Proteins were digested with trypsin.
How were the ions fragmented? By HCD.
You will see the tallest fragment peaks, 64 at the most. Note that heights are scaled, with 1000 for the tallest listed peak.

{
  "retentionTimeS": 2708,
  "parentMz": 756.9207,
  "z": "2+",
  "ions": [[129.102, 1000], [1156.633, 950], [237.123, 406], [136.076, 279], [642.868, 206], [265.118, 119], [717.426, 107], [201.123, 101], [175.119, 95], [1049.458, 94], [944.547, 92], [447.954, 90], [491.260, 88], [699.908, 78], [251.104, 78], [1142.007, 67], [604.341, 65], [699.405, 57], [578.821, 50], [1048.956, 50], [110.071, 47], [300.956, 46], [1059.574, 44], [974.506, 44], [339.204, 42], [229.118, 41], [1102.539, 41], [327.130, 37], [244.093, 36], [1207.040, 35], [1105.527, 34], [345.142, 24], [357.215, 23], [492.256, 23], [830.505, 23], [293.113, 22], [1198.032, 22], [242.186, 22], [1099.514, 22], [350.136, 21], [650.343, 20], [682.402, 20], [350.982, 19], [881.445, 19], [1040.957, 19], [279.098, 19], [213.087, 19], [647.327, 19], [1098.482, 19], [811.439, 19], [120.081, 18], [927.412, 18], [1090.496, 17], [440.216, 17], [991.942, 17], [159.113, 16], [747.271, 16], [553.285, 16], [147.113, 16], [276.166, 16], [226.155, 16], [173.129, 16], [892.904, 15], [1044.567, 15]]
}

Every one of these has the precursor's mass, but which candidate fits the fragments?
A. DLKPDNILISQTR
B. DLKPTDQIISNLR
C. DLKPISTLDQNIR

Answer: A
The matched b and y ions number 14 for A, 8 for B and 8 for C.

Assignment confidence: near certain
Peaks accounted for:
175.119	y1
276.166	y2
491.260	y4
604.341	y5
717.426	y6
830.505	y7
944.547	y8
1059.574	y9
1156.633	y10
578.821	y10++
642.868	y11++
699.405	y12++
229.118	b2
357.215	b3
339.204	b3-H2O
201.123	a2
327.130	internal PDN
440.216	internal PDNI
699.908	y12++ isotope